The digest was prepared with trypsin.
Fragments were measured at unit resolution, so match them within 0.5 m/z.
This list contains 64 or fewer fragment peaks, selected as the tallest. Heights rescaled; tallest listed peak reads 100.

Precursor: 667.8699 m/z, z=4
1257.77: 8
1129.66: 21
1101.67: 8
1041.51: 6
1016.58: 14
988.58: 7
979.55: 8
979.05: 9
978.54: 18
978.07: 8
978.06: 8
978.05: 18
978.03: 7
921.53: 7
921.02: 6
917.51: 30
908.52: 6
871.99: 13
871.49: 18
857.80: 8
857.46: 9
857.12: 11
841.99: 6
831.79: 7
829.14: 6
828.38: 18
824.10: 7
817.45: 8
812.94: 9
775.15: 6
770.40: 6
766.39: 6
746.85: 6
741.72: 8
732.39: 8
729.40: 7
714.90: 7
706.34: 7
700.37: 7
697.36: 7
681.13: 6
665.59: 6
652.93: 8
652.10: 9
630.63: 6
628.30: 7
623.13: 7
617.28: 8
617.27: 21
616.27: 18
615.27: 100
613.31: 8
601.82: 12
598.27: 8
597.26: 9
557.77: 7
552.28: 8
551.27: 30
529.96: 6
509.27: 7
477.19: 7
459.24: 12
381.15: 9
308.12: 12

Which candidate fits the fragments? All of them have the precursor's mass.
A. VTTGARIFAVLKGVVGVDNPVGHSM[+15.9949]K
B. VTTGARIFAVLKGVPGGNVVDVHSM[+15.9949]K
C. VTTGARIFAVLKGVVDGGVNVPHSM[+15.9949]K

C, namely VTTGARIFAVLKGVVDGGVNVPHSM[+15.9949]K. The counts of b and y ions that match are 14 for A, 19 for B and 21 for C.

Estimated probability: 99%
Fragment assignments: y3 at 381.15, y5 at 615.27, y5(2+) at 308.12, y7 at 828.38, y10 at 1041.51, y12(2+) at 628.30, y14(2+) at 706.34, y15(2+) at 770.40, y25(3+) at 857.12, b9 at 917.51, b9(2+) at 459.24, b10 at 1016.58, b11 at 1129.66, b12 at 1257.77, b18(2+) at 871.49, b19(2+) at 921.02, b20(2+) at 978.05, y5-18 at 597.26, a10 at 988.58, a11 at 1101.67, y5 13C at 616.27